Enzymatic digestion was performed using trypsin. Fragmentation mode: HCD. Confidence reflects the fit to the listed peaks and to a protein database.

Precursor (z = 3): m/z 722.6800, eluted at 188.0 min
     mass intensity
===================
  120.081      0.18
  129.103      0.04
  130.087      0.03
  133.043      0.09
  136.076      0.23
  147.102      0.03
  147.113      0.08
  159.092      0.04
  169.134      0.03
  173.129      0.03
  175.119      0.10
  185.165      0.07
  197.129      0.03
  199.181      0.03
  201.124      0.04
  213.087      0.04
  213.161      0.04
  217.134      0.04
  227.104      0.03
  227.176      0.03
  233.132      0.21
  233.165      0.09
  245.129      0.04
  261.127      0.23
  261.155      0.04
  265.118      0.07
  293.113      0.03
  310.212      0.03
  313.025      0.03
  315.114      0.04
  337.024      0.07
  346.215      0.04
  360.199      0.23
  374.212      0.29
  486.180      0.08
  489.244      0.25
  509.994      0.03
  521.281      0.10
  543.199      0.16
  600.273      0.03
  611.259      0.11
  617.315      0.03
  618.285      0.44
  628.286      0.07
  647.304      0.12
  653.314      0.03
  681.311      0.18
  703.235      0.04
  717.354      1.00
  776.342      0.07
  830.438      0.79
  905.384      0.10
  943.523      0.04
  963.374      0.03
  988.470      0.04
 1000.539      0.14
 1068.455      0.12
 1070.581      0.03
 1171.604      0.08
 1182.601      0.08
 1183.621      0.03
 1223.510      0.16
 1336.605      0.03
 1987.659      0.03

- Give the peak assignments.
  175.119 = y1, 360.199 = y3, 489.244 = y4, 618.285 = y5, 717.354 = y6, 830.438 = y7, 943.523 = y8, 1000.539 = y9, 1171.604 = y11, 261.127 = b2, 374.212 = b3, 521.281 = b4, 681.311 = b5, 1223.510 = b11, 600.273 = y5-H2O, 197.129 = b2-CH4SO, 310.212 = b3-CH4SO, 617.315 = b5-CH4SO, 233.132 = a2, 346.215 = a3, 653.314 = a5, 185.165 = IV-CO internal, 199.181 = LL-CO internal, 213.161 = IV internal, 227.176 = LL internal, 315.114 = C(cam)PG internal, 486.180 = PGC(cam)GN internal, 543.199 = PGC(cam)GNG internal, 120.081 = Imm-F, 133.043 = Imm-C(cam)

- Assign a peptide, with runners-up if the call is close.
  M(ox)LLFC(cam)PGC(cam)GNGLIVEEGQR
Chance of being right: 99%

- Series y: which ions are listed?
  y1, y3, y4, y5, y6, y7, y8, y9 and y11.

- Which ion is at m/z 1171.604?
  Assignment for m/z 1171.604: y11, i.e. the last 11 residues (GNGLIVEEGQR), charge 1+.

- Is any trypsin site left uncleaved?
  Zero missed sites.